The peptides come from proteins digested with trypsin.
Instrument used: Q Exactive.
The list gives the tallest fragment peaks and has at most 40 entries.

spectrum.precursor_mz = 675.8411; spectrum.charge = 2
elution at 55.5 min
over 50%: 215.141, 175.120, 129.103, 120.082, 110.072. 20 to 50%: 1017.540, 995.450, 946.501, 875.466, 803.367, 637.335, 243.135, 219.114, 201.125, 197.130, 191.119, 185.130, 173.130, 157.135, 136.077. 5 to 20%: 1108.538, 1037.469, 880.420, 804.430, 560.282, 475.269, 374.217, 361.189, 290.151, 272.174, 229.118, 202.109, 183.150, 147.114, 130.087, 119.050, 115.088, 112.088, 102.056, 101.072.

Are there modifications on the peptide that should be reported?
No modifications to list.

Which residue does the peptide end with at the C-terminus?
Arginine, R.

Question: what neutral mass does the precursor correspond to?
Applying (m/z − 1.00728) × 2 yields 1349.668 Da.

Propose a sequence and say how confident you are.
SLLSFGADADAQR - 99%

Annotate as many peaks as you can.
imm. Q = 101.072 | imm. R-NH3 = 112.088 | imm. F = 120.082 | a2 = 173.130 | y1 = 175.120 | b2 = 201.125 | y3 = 374.217 | y5 = 560.282 | y8 = 803.367 | y10 = 1037.469

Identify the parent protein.
Lhr helicase/ probable uracil glycosylase (lhr, A0QT91), residues 1436 to 1448.